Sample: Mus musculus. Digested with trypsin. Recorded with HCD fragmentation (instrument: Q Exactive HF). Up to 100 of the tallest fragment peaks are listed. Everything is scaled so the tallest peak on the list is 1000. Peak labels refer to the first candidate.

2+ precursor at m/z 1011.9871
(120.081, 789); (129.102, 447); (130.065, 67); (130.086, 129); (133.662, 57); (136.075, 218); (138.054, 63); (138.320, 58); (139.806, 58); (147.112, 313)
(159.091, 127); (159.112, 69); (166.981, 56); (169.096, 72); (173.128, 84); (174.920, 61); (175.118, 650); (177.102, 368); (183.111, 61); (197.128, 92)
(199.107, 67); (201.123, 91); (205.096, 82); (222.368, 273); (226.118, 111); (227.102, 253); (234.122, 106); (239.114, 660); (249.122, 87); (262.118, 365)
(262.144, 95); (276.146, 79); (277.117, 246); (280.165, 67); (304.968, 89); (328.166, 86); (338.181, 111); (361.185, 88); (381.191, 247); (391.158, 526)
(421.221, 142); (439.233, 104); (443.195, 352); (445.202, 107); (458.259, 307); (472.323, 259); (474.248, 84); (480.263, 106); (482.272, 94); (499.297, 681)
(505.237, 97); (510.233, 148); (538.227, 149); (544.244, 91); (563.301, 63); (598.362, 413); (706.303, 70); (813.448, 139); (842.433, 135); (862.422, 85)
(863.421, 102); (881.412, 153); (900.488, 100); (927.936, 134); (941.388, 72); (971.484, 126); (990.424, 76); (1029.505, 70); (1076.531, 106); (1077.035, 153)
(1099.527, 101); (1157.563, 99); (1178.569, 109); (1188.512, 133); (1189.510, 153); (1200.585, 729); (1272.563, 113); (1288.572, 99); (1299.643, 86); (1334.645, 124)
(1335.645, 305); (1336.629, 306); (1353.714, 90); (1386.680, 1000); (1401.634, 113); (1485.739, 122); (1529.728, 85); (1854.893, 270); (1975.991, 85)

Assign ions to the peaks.
immonium F	120.081
y1	175.118
a2	249.122
b2	277.117
internal-NFV	361.185
b3	391.158
y4-NH3	482.272
y4	499.297
a4	510.233
b4	538.227
y5	598.362
y7	842.433
y8	971.484
y9	1099.527
y10	1200.585
y11	1299.643
y12	1386.680
y13	1485.739

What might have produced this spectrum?
FENFVSVTQEEDVPQVR (confident)

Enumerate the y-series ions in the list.
y1, y4, y5, y7, y8, y9, y10, y11, y12 and y13.